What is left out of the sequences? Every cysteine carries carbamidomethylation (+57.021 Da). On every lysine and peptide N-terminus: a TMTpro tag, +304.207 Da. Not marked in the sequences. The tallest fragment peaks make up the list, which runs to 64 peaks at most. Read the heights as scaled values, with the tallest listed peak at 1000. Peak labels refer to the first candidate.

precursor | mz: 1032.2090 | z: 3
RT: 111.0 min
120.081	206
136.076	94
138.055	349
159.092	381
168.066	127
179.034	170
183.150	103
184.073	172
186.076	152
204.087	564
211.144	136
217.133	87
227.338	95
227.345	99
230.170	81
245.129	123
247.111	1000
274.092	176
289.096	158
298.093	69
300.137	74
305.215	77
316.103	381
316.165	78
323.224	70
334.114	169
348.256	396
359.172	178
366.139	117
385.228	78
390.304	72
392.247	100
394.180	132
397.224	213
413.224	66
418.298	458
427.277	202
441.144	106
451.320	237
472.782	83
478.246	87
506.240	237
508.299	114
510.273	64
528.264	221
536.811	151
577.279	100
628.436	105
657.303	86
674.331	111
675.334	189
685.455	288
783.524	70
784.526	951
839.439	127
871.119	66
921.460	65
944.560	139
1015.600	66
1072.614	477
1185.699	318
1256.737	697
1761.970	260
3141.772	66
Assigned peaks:
120.081: immonium F
159.092: immonium W
183.150: int PL-CO
211.144: int PL
217.133: int PF-CO
245.129: int PF
247.111: y2
289.096: int CAG
300.137: int PAM
305.215: tag ion
316.165: int APF
359.172: int PFN
390.304: a1
394.180: y3
397.224: int PLW
413.224: int PAMI
418.298: b1
506.240: int PFNF
510.273: int PAMIP
528.264: int PLWM
628.436: b3
674.331: int PFNFPA
675.334: int PLWMF
685.455: b4
784.526: b5
944.560: b6
1015.600: b7
1072.614: b8
1185.699: b9
1256.737: b10
1761.970: b14
Leading candidate: LPLGVCAGIAPFNFPAMIPLWMFPM (almost certain, 99%)
Modifications: only the fixed ones
Elemental formula: C143[13C]7H225N29[15N]2O31S4
Mass error: +0.3 ppm
Cleavages seen: 12 of 24
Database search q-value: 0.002
Protein: Methylmalonate-semialdehyde/malonate-semialdehyde dehydrogenase [acylating], mitochondrial (Aldh6a1, Q02253)
Protein positions: 174-198
Observed mass: 3093.605 Da
Peptide ends: one end was not made by the enzyme
Order taken from the database: P2-L3, P11-F14, P15-M22, P24-M25

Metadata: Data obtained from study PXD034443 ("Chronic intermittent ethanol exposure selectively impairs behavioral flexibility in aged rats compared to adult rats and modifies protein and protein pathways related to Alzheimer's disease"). Species of origin: Rattus norvegicus. Experimental condition: material: hippocampus; time: young adult (8 weeks old at start); tmt mix: ethanol gavage and water gavage rats; fraction: 14. Protein digestion was performed with trypsin. The peptides were measured on Q Exactive HF.